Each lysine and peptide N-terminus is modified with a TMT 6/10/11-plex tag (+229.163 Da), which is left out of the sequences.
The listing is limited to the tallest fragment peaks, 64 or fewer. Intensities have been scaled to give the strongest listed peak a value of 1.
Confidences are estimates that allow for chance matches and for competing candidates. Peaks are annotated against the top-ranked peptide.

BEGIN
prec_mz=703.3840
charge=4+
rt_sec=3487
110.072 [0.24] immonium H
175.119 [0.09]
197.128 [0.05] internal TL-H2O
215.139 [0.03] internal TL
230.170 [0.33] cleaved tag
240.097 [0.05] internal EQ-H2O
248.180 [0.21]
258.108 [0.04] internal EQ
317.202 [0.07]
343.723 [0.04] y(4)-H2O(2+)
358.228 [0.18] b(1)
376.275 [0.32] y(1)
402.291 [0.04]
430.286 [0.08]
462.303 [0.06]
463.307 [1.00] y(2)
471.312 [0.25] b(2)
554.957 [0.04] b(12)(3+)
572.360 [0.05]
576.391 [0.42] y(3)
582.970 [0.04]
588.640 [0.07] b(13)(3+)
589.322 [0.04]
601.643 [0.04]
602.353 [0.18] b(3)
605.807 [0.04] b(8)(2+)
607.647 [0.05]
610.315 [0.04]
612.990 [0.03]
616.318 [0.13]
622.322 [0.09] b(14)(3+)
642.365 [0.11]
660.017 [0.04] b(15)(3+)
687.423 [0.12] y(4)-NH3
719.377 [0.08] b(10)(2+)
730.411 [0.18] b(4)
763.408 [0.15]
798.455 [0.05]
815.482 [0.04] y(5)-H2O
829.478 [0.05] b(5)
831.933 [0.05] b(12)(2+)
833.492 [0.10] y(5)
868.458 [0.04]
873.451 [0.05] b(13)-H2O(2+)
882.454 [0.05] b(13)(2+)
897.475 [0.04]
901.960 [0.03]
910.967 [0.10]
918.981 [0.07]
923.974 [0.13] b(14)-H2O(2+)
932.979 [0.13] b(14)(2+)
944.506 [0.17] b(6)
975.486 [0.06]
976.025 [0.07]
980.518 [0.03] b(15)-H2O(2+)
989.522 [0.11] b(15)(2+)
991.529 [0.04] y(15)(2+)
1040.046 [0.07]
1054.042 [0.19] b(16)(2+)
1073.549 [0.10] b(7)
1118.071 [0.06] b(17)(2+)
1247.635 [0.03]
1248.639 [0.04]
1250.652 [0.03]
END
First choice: QIMQVDEHARPQTTLEQLSK
Confidence: 0.99
Modifications: only the fixed ones | Chemical formula: C115[13C]8H206N32[15N]2O38S | Bond coverage: 17 of 19 | Precursor neutral mass: 2809.507 Da

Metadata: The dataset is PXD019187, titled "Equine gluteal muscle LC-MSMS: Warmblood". Species of origin: Equus caballus. The sample: strain: Warmblood; material: gluteus medius muscle; mixed groups: myofibrillar myopathy and control horses in one TMT10 set; extract: RIPA buffer protein extract, tryptic peptides. Protease: trypsin. Data acquired on Q Exactive HF.